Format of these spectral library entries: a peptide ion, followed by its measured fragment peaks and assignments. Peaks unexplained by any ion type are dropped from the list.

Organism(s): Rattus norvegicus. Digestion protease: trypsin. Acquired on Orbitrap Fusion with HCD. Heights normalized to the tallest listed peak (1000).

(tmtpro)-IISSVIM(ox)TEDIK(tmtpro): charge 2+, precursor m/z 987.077
(305.21 388) "cleaved tag"
(390.30 506) "a(1)"
(418.30 1000) "b(1)"
(451.32 715) "y(1)"
(503.39 68) "a(2)"
(531.38 423) "b(2)"
(564.40 562) "y(2)"
(600.40 61) "b(3)-H2O"
(618.41 259) "b(3)"
(677.45 53) "a(4)"
(679.43 162) "y(3)"
(687.44 142) "b(4)-H2O"
(705.45 362) "b(4)"
(776.52 144) "a(5)"
(786.50 190) "b(5)-H2O"
(804.51 340) "b(5)"
(808.47 169) "y(4)"
(889.60 173) "a(6)"
(909.52 188) "y(5)"
(917.60 424) "b(6)"
(955.08 691) "precursor-CH4SO 2+"
(992.56 201) "y(6)-CH4SO"
(1000.63 61) "b(7)-CH4SO"
(1056.56 56) "y(6)"
(1064.63 57) "b(7)"
(1105.64 165) "y(7)-CH4SO"
(1230.72 56) "b(9)-CH4SO"
(1345.75 109) "b(10)-CH4SO"
(1378.77 116) "y(10)-CH4SO"
(1491.85 55) "y(11)-CH4SO"
P(correct): 99%